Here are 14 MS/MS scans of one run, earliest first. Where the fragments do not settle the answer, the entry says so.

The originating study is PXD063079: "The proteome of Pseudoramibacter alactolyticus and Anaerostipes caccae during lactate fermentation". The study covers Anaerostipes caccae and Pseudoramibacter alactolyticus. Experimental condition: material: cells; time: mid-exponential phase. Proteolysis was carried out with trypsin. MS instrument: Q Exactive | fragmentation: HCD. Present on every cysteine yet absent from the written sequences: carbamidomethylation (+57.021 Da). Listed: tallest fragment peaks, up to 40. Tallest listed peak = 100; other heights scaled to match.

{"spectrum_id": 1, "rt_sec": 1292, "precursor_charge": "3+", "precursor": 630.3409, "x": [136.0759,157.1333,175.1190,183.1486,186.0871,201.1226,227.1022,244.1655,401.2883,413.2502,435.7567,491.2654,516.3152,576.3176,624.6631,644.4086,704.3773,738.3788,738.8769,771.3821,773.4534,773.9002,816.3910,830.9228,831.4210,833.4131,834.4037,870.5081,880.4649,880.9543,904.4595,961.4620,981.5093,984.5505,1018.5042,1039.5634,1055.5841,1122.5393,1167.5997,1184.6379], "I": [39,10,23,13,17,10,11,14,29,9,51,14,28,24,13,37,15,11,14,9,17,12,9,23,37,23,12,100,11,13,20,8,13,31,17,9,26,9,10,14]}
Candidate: KVNAYQEANPEKDLIR at M+1 [0.99]
Elemental formula: C82H134N24O27; Bonds covered: 14 of 15; Measured neutral mass: 1888.001 Da (M+1 peak)
Identified fragments:
mz,ion
175.1190,y1
401.2883,y3
516.3152,y4
644.4086,y5
773.4534,y6
870.5081,y7
435.7567,y7(2+)
984.5505,y8
1055.5841,y9
1184.6379,y10
738.3788,y12(2+)
773.9002,y13(2+)
830.9228,y14(2+)
880.4649,y15(2+)
413.2502,b4
576.3176,b5
704.3773,b6
833.4131,b7
904.4595,b8
1018.5042,b9
1167.5997,y10-17
816.3910,b7-17
186.0871,internal NA
227.1022,internal PE
136.0759,imm Y
738.8769,y12(2+) isotope
831.4210,y14(2+) isotope

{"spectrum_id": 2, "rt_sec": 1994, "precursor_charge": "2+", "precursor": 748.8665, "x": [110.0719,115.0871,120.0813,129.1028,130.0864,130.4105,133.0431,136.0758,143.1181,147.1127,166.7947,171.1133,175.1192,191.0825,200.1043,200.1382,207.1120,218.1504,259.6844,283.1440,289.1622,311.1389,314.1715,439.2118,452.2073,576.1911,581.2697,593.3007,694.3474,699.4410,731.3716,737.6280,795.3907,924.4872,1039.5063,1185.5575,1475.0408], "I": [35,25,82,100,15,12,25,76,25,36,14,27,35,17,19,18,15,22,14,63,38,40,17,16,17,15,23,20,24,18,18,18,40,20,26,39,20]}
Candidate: YFFDKTIYENR at M+1 [0.99]
Elemental formula: C71H98N16O20; Bonds covered: 6 of 10; Measured neutral mass: 1495.718 Da (M+1 peak)
Identified fragments:
mz,ion
175.1192,y1
289.1622,y2
581.2697,y4
694.3474,y5
795.3907,y6
593.3007,y9(2+)
311.1389,b2
283.1440,a2
120.0813,imm F
136.0758,imm Y

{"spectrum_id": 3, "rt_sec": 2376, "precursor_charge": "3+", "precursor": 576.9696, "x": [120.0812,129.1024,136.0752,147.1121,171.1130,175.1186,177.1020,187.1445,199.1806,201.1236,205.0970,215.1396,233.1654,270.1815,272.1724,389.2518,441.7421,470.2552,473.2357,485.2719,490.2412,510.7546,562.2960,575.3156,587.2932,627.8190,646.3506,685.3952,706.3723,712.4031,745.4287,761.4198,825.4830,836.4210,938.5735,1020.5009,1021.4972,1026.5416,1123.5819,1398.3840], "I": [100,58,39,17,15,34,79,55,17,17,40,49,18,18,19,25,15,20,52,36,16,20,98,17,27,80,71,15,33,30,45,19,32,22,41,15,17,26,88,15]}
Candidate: GFLGVMPSGHVAADITR at M+1 [0.99]
Elemental formula: C76H122N22O22S; Bonds covered: 11 of 16; Measured neutral mass: 1727.887 Da (M+1 peak)
Identified fragments:
mz,ion
175.1186,y1
389.2518,y3
575.3156,y5
646.3506,y6
745.4287,y7
441.7421,y8(2+)
470.2552,y9(2+)
1026.5416,y10
1123.5819,y11
562.2960,y11(2+)
627.8190,y12(2+)
205.0970,b2
587.2932,b6-18
177.1020,a2
171.1130,internal LG
187.1445,internal IT-28
215.1396,internal IT
270.1815,internal LGV
120.0812,imm F

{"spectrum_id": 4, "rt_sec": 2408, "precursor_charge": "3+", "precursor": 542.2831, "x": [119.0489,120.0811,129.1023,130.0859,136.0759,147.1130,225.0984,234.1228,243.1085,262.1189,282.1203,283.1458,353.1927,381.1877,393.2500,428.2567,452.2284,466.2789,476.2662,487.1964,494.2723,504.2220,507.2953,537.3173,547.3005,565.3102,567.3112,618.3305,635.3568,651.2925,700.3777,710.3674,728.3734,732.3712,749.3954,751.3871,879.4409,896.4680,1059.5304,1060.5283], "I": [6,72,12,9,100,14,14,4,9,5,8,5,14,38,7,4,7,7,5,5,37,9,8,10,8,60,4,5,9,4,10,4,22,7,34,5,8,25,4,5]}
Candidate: HSGVIAYFNQNFVK at M+1 [0.99]
Elemental formula: C76H110N20O20; Bonds covered: 11 of 13; Measured neutral mass: 1623.827 Da (M+1 peak)
Identified fragments:
mz,ion
147.1130,y1
393.2500,y3
507.2953,y4
635.3568,y5
749.3954,y6
896.4680,y7
1059.5304,y8
700.3777,y12(2+)
225.0984,b2
282.1203,b3
381.1877,b4
494.2723,b5
565.3102,b6
728.3734,b7
129.1023,y1-18
130.0859,y1-17
618.3305,y5-17
732.3712,y6-17
879.4409,y7-17
476.2662,b5-18
547.3005,b6-18
710.3674,b7-18
353.1927,a4
466.2789,a5
537.3173,a6
234.1228,internal FN-28
243.1085,internal NQ
262.1189,internal FN
504.2220,internal FNQN
120.0811,imm F
136.0759,imm Y
1060.5283,y8 isotope

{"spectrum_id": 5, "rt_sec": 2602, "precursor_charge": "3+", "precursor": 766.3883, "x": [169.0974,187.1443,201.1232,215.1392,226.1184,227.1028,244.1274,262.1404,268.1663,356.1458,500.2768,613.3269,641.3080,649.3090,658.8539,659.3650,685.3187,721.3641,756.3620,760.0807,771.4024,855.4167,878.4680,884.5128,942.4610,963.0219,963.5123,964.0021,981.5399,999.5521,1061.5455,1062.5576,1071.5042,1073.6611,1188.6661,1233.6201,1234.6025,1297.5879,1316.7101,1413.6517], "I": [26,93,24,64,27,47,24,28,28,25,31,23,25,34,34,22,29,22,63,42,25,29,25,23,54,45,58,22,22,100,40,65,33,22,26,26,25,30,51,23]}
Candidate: KGAGEKVTLDPEESVAYIM(ox)DK at M+1 [0.90]
Elemental formula: C99H162N24O36S; Bonds covered: 8 of 20; Measured neutral mass: 2296.143 Da (M+1 peak)
Identified fragments:
mz,ion
262.1404,y2
685.3187,y5
756.3620,y6
942.4610,y8
1071.5042,y9
1297.5879,y11
649.3090,y11(2+)
884.5128,b9
999.5521,b10
500.2768,b10(2+)
613.3269,b12(2+)
721.3641,b14(2+)
244.1274,y2-18
878.4680,y8-64
169.0974,b2-17
981.5399,b10-18
356.1458,internal PEE

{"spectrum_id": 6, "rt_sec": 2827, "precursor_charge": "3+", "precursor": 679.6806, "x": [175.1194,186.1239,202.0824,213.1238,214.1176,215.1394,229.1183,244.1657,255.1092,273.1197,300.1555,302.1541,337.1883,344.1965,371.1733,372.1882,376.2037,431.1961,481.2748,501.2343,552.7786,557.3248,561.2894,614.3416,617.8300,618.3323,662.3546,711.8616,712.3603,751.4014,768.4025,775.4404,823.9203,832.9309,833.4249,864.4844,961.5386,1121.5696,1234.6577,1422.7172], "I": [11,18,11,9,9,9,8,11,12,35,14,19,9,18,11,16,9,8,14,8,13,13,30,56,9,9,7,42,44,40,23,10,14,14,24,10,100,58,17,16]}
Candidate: ASNVEIGMICPLHGPVWR at M+1 [0.99]
Elemental formula: C90H142N26O24S2; Bonds covered: 12 of 17; Measured neutral mass: 2036.020 Da (M+1 peak)
Identified fragments:
mz,ion
175.1194,y1
557.3248,y4
614.3416,y5
751.4014,y6
376.2037,y6(2+)
864.4844,y7
961.5386,y8
481.2748,y8(2+)
1121.5696,y9
561.2894,y9(2+)
1234.6577,y10
617.8300,y10(2+)
1422.7172,y12
711.8616,y12(2+)
768.4025,y13(2+)
832.9309,y14(2+)
273.1197,b3
372.1882,b4
501.2343,b5
552.7786,y9-17(2+)
823.9203,y14-18(2+)
255.1092,b3-18
344.1965,a4
186.1239,internal NV-28
202.0824,internal SN
214.1176,internal NV
229.1183,internal VE
300.1555,internal EIG
302.1541,internal IGM
371.1733,internal ICP
431.1961,internal EIGM
618.3323,y10(2+) isotope
712.3603,y12(2+) isotope

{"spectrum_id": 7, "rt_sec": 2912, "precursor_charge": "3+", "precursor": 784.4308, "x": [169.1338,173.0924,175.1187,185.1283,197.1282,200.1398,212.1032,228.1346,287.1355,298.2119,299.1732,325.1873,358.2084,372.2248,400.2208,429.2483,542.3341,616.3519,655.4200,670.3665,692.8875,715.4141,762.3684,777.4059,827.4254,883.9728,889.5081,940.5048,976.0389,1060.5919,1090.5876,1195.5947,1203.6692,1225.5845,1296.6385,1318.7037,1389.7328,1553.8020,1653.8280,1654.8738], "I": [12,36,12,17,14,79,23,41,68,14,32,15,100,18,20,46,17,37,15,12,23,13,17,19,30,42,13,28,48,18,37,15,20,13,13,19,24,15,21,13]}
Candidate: TANIALLTYADGEKAYIIAPNK at M+1 [0.99]
Elemental formula: C107H172N26O33; Bonds covered: 14 of 21; Measured neutral mass: 2350.271 Da (M+1 peak)
Identified fragments:
mz,ion
358.2084,y3
429.2483,y4
542.3341,y5
655.4200,y6
889.5081,y8
1203.6692,y11
1318.7037,y12
1389.7328,y13
1653.8280,y15
827.4254,y15(2+)
883.9728,y16(2+)
940.5048,y17(2+)
976.0389,y18(2+)
173.0924,b2
287.1355,b3
400.2208,b4
372.2248,a4
185.1283,internal IA
200.1398,internal KA
212.1032,internal PN
228.1346,internal NI
298.2119,internal IAL
299.1732,internal ANI

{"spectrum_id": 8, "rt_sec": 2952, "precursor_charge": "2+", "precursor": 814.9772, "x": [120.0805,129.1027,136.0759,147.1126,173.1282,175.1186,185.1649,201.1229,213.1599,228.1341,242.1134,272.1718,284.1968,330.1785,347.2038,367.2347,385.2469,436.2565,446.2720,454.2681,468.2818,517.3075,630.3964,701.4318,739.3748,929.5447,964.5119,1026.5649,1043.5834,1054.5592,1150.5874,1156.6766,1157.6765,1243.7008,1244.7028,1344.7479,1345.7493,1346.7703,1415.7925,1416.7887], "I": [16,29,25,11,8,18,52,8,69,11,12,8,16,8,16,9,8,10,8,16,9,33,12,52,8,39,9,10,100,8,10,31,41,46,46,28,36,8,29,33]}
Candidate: VLATSINLDAIAVTAR at M+1 [0.99]
Elemental formula: C71H126N20O23; Bonds covered: 12 of 15; Measured neutral mass: 1627.940 Da (M+1 peak)
Identified fragments:
mz,ion
175.1186,y1
347.2038,y3
446.2720,y4
517.3075,y5
630.3964,y6
701.4318,y7
929.5447,y9
1043.5834,y10
1156.6766,y11
1243.7008,y12
1344.7479,y13
1415.7925,y14
213.1599,b2
284.1968,b3
385.2469,b4
330.1785,y3-17
1026.5649,y10-17
367.2347,b4-18
454.2681,b5-18
185.1649,a2
173.1282,internal SI-28
201.1229,internal SI
228.1341,internal IN
1157.6765,y11 isotope
1244.7028,y12 isotope
1345.7493,y13 isotope
1416.7887,y14 isotope

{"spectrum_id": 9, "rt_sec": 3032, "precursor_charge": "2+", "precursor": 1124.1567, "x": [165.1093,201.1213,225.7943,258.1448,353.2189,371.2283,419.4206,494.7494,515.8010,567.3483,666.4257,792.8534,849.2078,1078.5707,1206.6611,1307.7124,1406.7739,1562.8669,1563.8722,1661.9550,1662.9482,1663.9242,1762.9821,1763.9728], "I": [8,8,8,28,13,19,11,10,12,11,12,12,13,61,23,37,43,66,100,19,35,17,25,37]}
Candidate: SLGILTVGVVTKPFTFEGKPR at M+1 [0.99]
Elemental formula: C105H172N26O28; Bonds covered: 9 of 20; Measured neutral mass: 2246.299 Da (M+1 peak)
Identified fragments:
mz,ion
1078.5707,y9
1206.6611,y10
1307.7124,y11
1406.7739,y12
1562.8669,y14
1762.9821,y16
201.1213,b2
258.1448,b3
371.2283,b4
353.2189,b4-18
567.3483,b6-18
666.4257,b7-18
1563.8722,y14 isotope
1763.9728,y16 isotope

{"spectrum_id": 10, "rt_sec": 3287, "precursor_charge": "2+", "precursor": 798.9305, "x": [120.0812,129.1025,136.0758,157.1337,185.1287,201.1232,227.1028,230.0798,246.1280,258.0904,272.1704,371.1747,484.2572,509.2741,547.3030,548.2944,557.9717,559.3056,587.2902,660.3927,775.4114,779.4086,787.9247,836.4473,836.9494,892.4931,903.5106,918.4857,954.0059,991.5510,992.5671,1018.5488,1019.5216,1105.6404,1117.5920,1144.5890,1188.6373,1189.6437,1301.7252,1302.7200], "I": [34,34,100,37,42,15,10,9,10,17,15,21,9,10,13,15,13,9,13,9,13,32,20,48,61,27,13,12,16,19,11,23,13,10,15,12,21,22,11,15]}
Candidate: GTFGELVIGNVFQSK at M+1 [0.80]
Measured neutral mass: 1595.846 Da (M+1 peak)
Identified fragments:
mz,ion
509.2741,y4
779.4086,y7
892.4931,y8
991.5510,y9
129.1025,y1-18
587.2902,b6-18
120.0812,imm F

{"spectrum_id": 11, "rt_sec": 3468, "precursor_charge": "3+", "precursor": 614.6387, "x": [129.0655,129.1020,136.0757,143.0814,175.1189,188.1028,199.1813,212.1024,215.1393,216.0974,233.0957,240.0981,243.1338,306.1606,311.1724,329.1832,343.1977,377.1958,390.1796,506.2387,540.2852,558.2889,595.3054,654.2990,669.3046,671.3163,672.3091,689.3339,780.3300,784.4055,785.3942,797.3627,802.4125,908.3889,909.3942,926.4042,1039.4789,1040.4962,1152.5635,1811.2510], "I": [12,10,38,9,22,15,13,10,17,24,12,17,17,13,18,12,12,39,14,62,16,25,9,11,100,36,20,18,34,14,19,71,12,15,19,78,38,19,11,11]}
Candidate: NTIQTMILEQYEAMR at M+1 [0.99]
Elemental formula: C78H129N21O26S2; Bonds covered: 12 of 14; Measured neutral mass: 1840.894 Da (M+1 peak)
Identified fragments:
mz,ion
175.1189,y1
306.1606,y2
377.1958,y3
506.2387,y4
669.3046,y5
797.3627,y6
926.4042,y7
1039.4789,y8
1152.5635,y9
216.0974,b2
329.1832,b3
558.2889,b5
689.3339,b6
802.4125,b7
780.3300,y6-17
390.1796,y6-18(2+)
908.3889,y7-18
311.1724,b3-18
540.2852,b5-18
671.3163,b6-18
672.3091,b6-17
784.4055,b7-18
785.3942,b7-17
188.1028,a2
215.1393,internal TI
233.0957,internal TM
243.1338,internal LE
343.1977,internal TIQ
136.0757,imm Y
909.3942,y7-18 isotope

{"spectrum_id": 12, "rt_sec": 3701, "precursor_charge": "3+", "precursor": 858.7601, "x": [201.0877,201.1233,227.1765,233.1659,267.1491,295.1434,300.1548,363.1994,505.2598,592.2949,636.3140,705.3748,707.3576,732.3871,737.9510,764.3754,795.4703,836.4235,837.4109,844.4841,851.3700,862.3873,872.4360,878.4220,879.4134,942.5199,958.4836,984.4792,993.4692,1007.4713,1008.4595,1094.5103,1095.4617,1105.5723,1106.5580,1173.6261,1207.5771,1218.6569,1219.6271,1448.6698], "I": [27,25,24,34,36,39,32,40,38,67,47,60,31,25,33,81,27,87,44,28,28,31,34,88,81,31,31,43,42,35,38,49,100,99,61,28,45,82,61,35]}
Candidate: FFEPIKDDIIFLSENGACITSR at M+2 [0.85]
Elemental formula: C116H178N28O36S; Bonds covered: 11 of 21; Measured neutral mass: 2573.258 Da (M+2 peak)
Identified fragments:
mz,ion
363.1994,y3
636.3140,y5
707.3576,y6
764.3754,y7
878.4220,y8
1007.4713,y9
1094.5103,y10
1207.5771,y11
295.1434,b2
1105.5723,b9
1218.6569,b10
267.1491,a2

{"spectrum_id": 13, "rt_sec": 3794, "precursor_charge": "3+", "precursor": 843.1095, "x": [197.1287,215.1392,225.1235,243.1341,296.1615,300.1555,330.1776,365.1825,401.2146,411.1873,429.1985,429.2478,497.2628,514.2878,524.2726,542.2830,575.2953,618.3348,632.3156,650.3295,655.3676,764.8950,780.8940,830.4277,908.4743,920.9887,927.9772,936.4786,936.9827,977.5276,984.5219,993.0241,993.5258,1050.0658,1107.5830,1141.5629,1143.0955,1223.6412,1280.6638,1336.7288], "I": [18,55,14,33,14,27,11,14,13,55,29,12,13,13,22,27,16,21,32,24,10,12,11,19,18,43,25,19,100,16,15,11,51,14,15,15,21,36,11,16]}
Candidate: ELADLLGGVVGATRPAIEDGW(diox)ISR [0.30]
Measured neutral mass: 2526.307 Da
Identified fragments:
mz,ion
650.3295,y5
780.8940,y14(2+)
830.4277,y15(2+)
908.4743,y17(2+)
936.9827,y18(2+)
993.5258,y19(2+)
1050.0658,y20(2+)
1107.5830,y21(2+)
1143.0955,y22(2+)
243.1341,b2
429.1985,b4
542.2830,b5
655.3676,b6
575.2953,y4-18
632.3156,y5-18
927.9772,y18-18(2+)
984.5219,y19-18(2+)
225.1235,b2-18
296.1615,b3-18
411.1873,b4-18
524.2726,b5-18
215.1392,a2
514.2878,a5
300.1555,internal LAD

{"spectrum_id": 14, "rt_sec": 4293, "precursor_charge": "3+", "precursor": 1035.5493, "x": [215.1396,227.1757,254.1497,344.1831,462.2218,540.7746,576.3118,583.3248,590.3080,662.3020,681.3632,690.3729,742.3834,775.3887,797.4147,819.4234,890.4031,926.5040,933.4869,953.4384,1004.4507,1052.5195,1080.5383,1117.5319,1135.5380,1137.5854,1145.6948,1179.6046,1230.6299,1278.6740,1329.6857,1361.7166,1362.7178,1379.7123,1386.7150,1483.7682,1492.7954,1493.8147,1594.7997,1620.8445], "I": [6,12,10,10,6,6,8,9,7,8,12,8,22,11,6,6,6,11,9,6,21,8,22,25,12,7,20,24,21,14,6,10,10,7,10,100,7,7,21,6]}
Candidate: ILGYDKENFVVTIQPGVLLNDLAEDAEK at M+1 [0.99]
Elemental formula: C140H223N33O46; Bonds covered: 18 of 27; Measured neutral mass: 3103.626 Da (M+1 peak)
Identified fragments:
mz,ion
462.2218,y4
662.3020,y6
775.3887,y7
890.4031,y8
1004.4507,y9
1117.5319,y10
1230.6299,y11
1329.6857,y12
1386.7150,y13
1483.7682,y14
742.3834,y14(2+)
227.1757,b2
690.3729,b6
819.4234,b7
1080.5383,b9
540.7746,b9(2+)
1179.6046,b10
590.3080,b10(2+)
1278.6740,b11
1379.7123,b12
1492.7954,b13
1620.8445,b14
1594.7997,y15-17
797.4147,y15-18(2+)
1361.7166,b12-18
1362.7178,b12-17
681.3632,b12-18(2+)
215.1396,internal TI
254.1497,internal PGV